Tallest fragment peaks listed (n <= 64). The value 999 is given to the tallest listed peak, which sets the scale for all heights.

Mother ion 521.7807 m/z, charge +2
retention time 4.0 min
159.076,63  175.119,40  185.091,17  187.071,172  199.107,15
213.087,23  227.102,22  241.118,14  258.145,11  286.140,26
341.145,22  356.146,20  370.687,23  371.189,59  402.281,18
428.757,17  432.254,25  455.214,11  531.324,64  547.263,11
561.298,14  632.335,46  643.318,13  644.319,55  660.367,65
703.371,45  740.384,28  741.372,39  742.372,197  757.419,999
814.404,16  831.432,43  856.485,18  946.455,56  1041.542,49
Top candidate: DAVPEEVKR
Conf.: very strong
Modifications: none
Theoretical neutral mass: 1041.5455 Da
Error: +1.3 ppm
Matched intensity: 66%
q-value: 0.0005
Precursor neutral mass: 1041.547 Da
Matched peaks:
mz,ion
757.42,y6
187.07,b2
660.37,y5
531.32,y4
159.08,a2
175.12,y1
286.14,b3
227.10,internal PE
356.15,internal PEE
402.28,y3
856.49,y7
199.11,internal PE-CO
258.15,a3
455.21,internal VPEE

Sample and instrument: Cell lysates digested, peptides fractionated into many fractions (possibly stable isotope labelled), analysed by LC-MS/MS on an Orbitrap Fusion Lumos; reanalysed with MaxQuant. The sample: material: cells. The enzyme used for digestion was trypsin. Mass spectrometer: Orbitrap Fusion Lumos.